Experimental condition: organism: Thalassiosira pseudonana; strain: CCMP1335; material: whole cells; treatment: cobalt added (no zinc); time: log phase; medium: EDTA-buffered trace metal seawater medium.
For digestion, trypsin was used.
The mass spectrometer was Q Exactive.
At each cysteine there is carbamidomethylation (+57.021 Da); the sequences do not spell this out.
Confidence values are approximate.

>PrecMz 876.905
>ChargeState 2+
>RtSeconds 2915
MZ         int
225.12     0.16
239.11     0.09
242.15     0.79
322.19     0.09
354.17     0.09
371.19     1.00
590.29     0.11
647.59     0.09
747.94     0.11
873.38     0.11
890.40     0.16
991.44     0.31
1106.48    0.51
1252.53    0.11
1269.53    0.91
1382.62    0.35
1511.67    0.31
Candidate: LQEIYDTGNEEAQSR
Confidence in the match: 0.99
Elemental formula: C72H113N21O30
Calculated monoisotopic mass: 1751.7962 Da
Explained intensity: 93%
Cleavages seen: 7 of 14
Source protein: Protein kinase domain-containing protein (THAPSDRAFT_20696, B8BQ48)
Location: 45-59
Observed mass: 1751.795 Da
Stretches of unproven order: L1-Q2, G8-E10, E11-R15
Matched peaks:
mz,ion
225.12,b2-NH3
242.15,b2
354.17,b3-NH3
371.19,b3
590.29,y5
873.38,y8-NH3
890.40,y8
991.44,y9
1106.48,y10
1252.53,y11-NH3
1269.53,y11
1382.62,y12
1511.67,y13